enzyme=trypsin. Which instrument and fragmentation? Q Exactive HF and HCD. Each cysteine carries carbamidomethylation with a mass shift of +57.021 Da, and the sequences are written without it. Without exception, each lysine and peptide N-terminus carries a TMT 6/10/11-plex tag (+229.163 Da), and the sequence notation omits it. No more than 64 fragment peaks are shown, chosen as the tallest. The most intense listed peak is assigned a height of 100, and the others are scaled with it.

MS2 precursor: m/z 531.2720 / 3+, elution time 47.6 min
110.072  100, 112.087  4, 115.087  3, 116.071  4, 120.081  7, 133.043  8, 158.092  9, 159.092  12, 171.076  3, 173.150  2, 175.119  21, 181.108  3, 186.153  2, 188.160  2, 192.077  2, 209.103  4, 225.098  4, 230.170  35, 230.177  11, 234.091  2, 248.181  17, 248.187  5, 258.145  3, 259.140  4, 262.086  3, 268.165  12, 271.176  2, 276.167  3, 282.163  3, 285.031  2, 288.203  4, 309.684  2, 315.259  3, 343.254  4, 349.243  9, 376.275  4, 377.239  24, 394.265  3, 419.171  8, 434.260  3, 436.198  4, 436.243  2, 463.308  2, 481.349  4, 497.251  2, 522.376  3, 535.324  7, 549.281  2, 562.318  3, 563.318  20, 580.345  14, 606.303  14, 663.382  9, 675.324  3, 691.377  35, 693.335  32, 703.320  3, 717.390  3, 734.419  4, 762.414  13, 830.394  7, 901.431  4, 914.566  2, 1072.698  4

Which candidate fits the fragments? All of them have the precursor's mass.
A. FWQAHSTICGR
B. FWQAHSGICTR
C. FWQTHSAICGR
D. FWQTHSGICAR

Candidate B. Matched b and y fragment ions: 9 for A, 12 for B, 5 for C and 5 for D.

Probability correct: 99%
Peak labels: 175.12 is y1 +R; 276.17 is y2 +T; 436.20 is y3 +C; 549.28 is y4 +I; 606.30 is y5 +G; 693.34 is y6 +S; 830.39 is y7 +H; 901.43 is y8 +A; 377.24 is b1 +F; 563.32 is b2 +W; 691.38 is b3 +Q; 762.41 is b4 +A; 158.09 is y1-NH3; 259.14 is y2-NH3; 419.17 is y3-NH3; 675.32 is y6-H2O; 349.24 is a1; 535.32 is a2; 663.38 is a3; 734.42 is a4; 181.11 is internal-AH-CO; 209.10 is internal-AH; 225.10 is internal-HS; 234.09 is internal-CT-CO; 258.15 is internal-SGI; 262.09 is internal-CT; 110.07 is immonium H; 112.09 is immonium R-NH3; 120.08 is immonium F; 133.04 is immonium C(cam); 159.09 is immonium W; 230.17 is cleaved tag